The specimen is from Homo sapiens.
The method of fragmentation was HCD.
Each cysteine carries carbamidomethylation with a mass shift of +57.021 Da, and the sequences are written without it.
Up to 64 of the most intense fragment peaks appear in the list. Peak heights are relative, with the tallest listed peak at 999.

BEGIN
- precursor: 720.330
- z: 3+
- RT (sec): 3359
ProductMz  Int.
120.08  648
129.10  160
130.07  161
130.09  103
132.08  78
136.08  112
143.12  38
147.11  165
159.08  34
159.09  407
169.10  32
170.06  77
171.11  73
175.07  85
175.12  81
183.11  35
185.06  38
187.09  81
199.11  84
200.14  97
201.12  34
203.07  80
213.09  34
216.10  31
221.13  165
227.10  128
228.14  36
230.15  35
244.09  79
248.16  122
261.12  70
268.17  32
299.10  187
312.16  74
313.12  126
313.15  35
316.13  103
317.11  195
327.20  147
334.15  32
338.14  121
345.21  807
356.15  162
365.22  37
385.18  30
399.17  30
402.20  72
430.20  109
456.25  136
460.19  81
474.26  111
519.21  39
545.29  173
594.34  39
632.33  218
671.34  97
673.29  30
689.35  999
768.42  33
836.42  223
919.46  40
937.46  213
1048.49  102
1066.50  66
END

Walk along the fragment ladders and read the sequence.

The uncharged mass of the precursor at m/z 720.330 (3+) is 2157.968 Da.

y series | from C-terminus | start H2O + H+ (19.018):
y1 147.11: +128.09 = K
y2 248.16: +101.05 = T
y3 345.21: +97.05 = P
y4 474.26: +129.05 = E
y5 545.29: +71.03 = A
y6 632.33: +87.04 = S
y7 689.35: +57.02 = G
y8 836.42: +147.07 = F
y9 937.46: +101.04 = T
y10 1066.50: +129.04 = E
Mass difference, last y ion to MH+: 1092.48 = an unassigned stretch

b ions read from the N-terminal end; the starting point is a proton (1.007):
b2 203.07: +202.06 = tentatively A + M, or D + S, order unknown
b3 317.11: +114.04 = N
b4 430.20: +113.09 = L/I
b6 673.29: +243.09 = tentatively D + Q, or E + N, or G + W, order unknown

Given the precursor mass, the b ion at 673.29 and the y ion at 1066.50 break bonds that are 420.19 apart: an unassigned stretch

Partial sequence: [202.06 Da]NL[243.09 Da][420.19 Da]ETFGSAEPTK. Leu and Ile weigh the same, so both are written L.

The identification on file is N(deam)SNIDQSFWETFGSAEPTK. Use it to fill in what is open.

N(deam)S weighs 202.059, for the gap of 202.06.
DQ weighs 243.086, for the gap of 243.09.
SFW weighs 420.180, for the gap of 420.19.
The whole peptide comes to 2157.949 Da, against 2157.968 measured.

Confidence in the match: 85%
What each peak is: 147.11 is y1 +K, 248.16 is y2 +T, 345.21 is y3 +P, 474.26 is y4 +E, 545.29 is y5 +A, 632.33 is y6 +S, 689.35 is y7 +G, 836.42 is y8 +F, 937.46 is y9 +T, 1066.50 is y10 +E, 203.07 is b2 +N(deam)S, 317.11 is b3 +N, 430.20 is b4 +I, 673.29 is b6 +DQ, 129.10 is y1-H2O, 130.09 is y1-NH3, 230.15 is y2-H2O, 327.20 is y3-H2O, 456.25 is y4-H2O, 671.34 is y7-H2O, 919.46 is y9-H2O, 1048.49 is y10-H2O, 185.06 is b2-H2O, 299.10 is b3-H2O, 175.07 is a2, 402.20 is a4, 171.11 is int(PT-CO), 199.11 is int(PT), 200.14 is int(NI-CO), 216.10 is int(QS), 227.10 is int(EP), 228.14 is int(NI), 244.09 is int(DQ), 316.13 is int(WE), 334.15 is int(FW), 385.18 is int(SAEP), 120.08 is imm(F), 159.09 is imm(W)